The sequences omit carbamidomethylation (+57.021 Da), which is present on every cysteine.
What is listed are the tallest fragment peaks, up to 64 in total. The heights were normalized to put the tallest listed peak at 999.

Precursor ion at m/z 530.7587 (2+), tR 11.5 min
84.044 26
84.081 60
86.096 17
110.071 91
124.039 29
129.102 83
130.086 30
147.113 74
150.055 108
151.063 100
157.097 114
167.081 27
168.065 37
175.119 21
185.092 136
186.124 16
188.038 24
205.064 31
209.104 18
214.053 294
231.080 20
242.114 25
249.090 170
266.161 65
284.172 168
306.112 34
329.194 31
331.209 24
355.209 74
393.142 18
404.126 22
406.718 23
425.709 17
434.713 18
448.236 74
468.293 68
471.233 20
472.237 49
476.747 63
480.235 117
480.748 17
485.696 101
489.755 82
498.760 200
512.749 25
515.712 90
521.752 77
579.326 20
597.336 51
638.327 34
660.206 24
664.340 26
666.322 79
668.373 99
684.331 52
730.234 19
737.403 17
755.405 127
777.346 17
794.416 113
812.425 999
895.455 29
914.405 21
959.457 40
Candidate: TM[Oxidation]GSAELAHK, 99%
Explained intensity: 67%
Backbone bonds with an ion: 9 of 9
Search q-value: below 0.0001
Source protein: Uncharacterized protein (TGME49_268830, S8F0X4)
Protein positions: 496-505
Organism: Toxoplasma gondii
Order not fixed by the main ion series: none
Explained peaks: 147.113 = y1 | 284.172 = y2 | 355.209 = y3 | 468.293 = y4 | 597.336 = y5 | 668.373 = y6 | 755.405 = y7 | 812.425 = y8 | 406.718 = y8²⁺ | 959.457 = y9 | 480.235 = y9²⁺ | 249.090 = b2 | 306.112 = b3 | 393.142 = b4 | 777.346 = b8 | 914.405 = b9 | 129.102 = y1-H2O | 130.086 = y1-NH3 | 266.161 = y2-H2O | 579.326 = y5-H2O | 794.416 = y8-H2O | 448.236 = y9-CH4SO²⁺ | 471.233 = y9-H2O²⁺ | 185.092 = b2-CH4SO | 231.080 = b2-H2O | 242.114 = b3-CH4SO | 498.760 = prec-CH4SO²⁺ | 521.752 = prec-H2O²⁺ | 205.064 = internal-M[Oxidation]G | 209.104 = internal-AH | 84.044 = imm. E-H2O | 84.081 = imm. K-NH3 | 86.096 = imm. L/I | 110.071 = imm. H

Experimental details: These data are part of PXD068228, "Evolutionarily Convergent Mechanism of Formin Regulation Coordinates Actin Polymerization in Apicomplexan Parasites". Species of origin: Toxoplasma gondii ME49. Sample conditions: strain: ME49; extract: in-gel tryptic digest. The protease here was trypsin. The measurements were made on Orbitrap Eclipse.